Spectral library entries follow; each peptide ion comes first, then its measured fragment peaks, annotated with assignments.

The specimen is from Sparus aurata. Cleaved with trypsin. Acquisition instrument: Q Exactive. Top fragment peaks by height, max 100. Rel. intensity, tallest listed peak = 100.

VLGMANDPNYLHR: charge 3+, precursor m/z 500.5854
(1099.520 12) "y9+"
(1082.496 3) "y9-NH3+"
(1028.484 12) "y8+"
(942.511 4)
(914.442 13) "y7+"
(894.535 7)
(867.426 10)
(845.457 6)
(827.450 6)
(799.414 100) "y6+"
(788.421 13)
(782.389 7) "y6-NH3+"
(771.467 72)
(714.366 8)
(713.331 3)
(702.363 10) "y5+"
(685.339 3) "y5-NH3+"
(677.300 3)
(672.399 41)
(655.347 5)
(644.294 5) "y11++"
(642.850 5)
(635.780 3) "y11-NH3++"
(588.321 14) "y4+"
(559.317 20)
(555.795 3)
(550.264 7) "y9++"
(528.285 4)
(514.745 4) "y8++"
(492.769 27)
(491.262 4)
(489.173 5)
(460.249 9)
(457.724 4) "y7++"
(451.717 5)
(443.223 3)
(434.218 3)
(432.151 3) "int. MAND"
(425.259 18) "y3+"
(416.260 3)
(400.211 27) "y6++"
(396.149 3)
(394.223 5)
(391.698 4) "y6-NH3++"
(375.164 4) "int. PNY"
(361.196 4)
(360.190 3)
(331.207 12)
(327.201 13)
(312.176 21) "y2+"
(302.151 3) "int. LGM"
(301.112 14) "int. AND"
(295.150 3) "y2-NH3+"
(284.086 3)
(270.179 9) "b3+"
(268.164 2)
(260.105 9) "int. GMA"
(249.158 3)
(244.164 19)
(237.122 4)
(230.076 6) "int. ND"
(228.133 32)
(226.153 4)
(215.138 2)
(213.158 28) "b2+"
(213.085 3) "int. DP"
(212.102 8) "int. PN"
(203.084 4) "int. MA"
(201.122 3)
(200.138 87)
(199.180 2)
(197.128 3)
(189.068 28) "int. GM"
(187.143 5)
(186.086 8) "int. AN"
(185.164 88) "a2+"
(185.091 4) "int. DP-CO"
(183.112 14)
(175.118 45) "y1+"
(173.127 3)
(171.112 4) "int. LG"
(169.132 3)
(161.073 18) "int. GM-CO"
(159.091 4)
(158.091 9) "y1-NH3+"
(155.117 11)
(147.112 8)
(143.117 4) "int. LG-CO"
(141.101 6)
(141.065 3)
(136.075 16) "imm. Y"
(130.086 3)
(129.102 21)
(120.080 13)
(116.070 3)
(115.086 3)
(113.071 25)
(112.087 5) "imm. R-NH3"
(110.071 13) "imm. H"
(104.053 15) "imm. M"
Probability: 0.99

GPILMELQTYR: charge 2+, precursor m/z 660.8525
(1081.772 19)
(1053.535 61) "y8+"
(940.451 42) "y7+"
(817.747 19)
(809.416 40) "y6+"
(790.786 17)
(715.663 17)
(680.370 20) "y5+"
(612.076 17)
(394.738 17)
(394.193 16)
(310.501 17)
(268.165 29) "b3+"
(240.170 18) "a3+"
(234.047 15)
(196.444 19)
(177.518 14)
(172.999 13)
(170.935 14)
(170.512 14)
(159.719 15)
(155.081 82) "b2+"
(154.740 14)
(146.538 16)
(127.087 43) "a2+"
(115.737 15)
(115.230 14)
(111.993 15)
(110.499 16)
(93.891 16)
(92.655 100)
(92.652 23)
Probability: 0.99